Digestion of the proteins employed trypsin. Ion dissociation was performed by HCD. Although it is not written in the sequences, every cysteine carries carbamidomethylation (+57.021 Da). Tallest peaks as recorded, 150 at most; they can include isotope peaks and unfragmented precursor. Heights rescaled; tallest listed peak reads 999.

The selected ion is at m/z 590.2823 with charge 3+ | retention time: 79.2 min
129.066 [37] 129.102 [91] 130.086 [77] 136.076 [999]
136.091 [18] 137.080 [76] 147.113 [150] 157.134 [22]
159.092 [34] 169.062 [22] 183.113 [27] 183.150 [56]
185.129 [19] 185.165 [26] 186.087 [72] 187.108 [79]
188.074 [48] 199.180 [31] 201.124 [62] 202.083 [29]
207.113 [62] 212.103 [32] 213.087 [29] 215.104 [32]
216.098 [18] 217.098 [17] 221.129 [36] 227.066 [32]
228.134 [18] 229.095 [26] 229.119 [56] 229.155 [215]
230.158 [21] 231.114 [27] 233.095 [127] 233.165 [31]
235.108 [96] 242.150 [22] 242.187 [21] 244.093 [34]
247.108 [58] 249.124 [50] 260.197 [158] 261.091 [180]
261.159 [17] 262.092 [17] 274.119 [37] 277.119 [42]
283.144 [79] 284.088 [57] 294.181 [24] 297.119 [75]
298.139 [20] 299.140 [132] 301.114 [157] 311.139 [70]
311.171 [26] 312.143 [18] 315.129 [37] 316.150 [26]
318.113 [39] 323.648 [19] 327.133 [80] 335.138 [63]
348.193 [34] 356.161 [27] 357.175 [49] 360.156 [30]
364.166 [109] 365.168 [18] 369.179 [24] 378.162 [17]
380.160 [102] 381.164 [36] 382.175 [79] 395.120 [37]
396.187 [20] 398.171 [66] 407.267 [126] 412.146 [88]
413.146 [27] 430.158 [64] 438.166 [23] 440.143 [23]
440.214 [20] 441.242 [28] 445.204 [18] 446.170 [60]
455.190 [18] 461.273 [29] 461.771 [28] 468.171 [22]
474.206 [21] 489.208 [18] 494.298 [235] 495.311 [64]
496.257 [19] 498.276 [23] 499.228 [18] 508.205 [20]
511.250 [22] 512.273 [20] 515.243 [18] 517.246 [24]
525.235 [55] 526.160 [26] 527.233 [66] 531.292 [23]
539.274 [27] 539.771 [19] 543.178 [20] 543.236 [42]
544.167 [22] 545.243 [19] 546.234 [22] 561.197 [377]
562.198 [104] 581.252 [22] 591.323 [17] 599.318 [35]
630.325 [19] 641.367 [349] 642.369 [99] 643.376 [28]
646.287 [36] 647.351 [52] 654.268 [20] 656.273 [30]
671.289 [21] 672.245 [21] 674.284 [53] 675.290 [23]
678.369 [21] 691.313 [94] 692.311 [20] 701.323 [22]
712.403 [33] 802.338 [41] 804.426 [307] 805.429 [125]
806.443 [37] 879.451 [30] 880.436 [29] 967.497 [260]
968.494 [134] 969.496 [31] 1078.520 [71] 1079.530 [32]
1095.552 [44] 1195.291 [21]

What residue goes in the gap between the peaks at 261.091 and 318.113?
Here the gap is 57.022, a match for glycine (G) with its residue mass of 57.021.

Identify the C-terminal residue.
K = lysine.

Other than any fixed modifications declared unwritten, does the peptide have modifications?
No, nothing to report.

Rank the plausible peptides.
MEGQDLQYYFSFLK [confident]

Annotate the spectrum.
129.102 [y1-H2O] | 130.086 [y1-NH3] | 136.076 [Imm-Y] | 137.080 [Imm-Y isotope] | 147.113 [y1] | 186.087 [internal GQ] | 201.124 [internal DL-CO] | 207.113 [internal FS-CO] | 216.098 [internal QD-CO] | 217.098 [internal FS-H2O] | 229.119 [internal DL] | 233.095 [a2] | 233.165 [internal FL-CO] | 235.108 [internal FS] | 242.150 [internal LQ] | 242.187 [y2-H2O] | 244.093 [internal QD] | 260.197 [y2] | 261.091 [b2] | 261.159 [internal FL] | 262.092 [b2 isotope] | 283.144 [internal YF-CO] | 297.119 [internal EGQ-H2O] | 299.140 [internal YY-CO] | 301.114 [internal GQD] | 311.139 [internal YF] | 312.143 [internal YF isotope] | 315.129 [internal EGQ] | 318.113 [b3] | 327.133 [internal YY] | 348.193 [internal SFL] | 357.175 [internal QDL] | 364.166 [internal FSF-H2O] | 365.168 [internal FSF-H2O isotope] | 380.160 [internal YFS-H2O] | 381.164 [internal YFS-H2O isotope] | 382.175 [internal FSF] | 398.171 [internal YFS] | 407.267 [y3] | 430.158 [internal EGQD] | 446.170 [b4] | 455.190 [internal QYY] | 474.206 [internal YYF] | 494.298 [y4] | 539.274 [y8-H2O++] | 539.771 [y8-H2O++ isotope] | 544.167 [b5-NH3] | 545.243 [internal YFSF] | 561.197 [b5] | 562.198 [b5 isotope] | 641.367 [y5] | 642.369 [y5 isotope] | 643.376 [y5 2nd isotope] | 646.287 [a6] | 656.273 [b6-H2O] | 674.284 [b6] | 675.290 [b6 isotope] | 802.338 [b7] | 804.426 [y6] | 805.429 [y6 isotope] | 967.497 [y7] | 968.494 [y7 isotope] | 969.496 [y7 2nd isotope] | 1078.520 [y8-NH3] | 1079.530 [y8-NH3 isotope] | 1095.552 [y8]

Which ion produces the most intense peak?
The ion Imm-Y accounts for m/z 136.076: the immonium ion of tyrosine.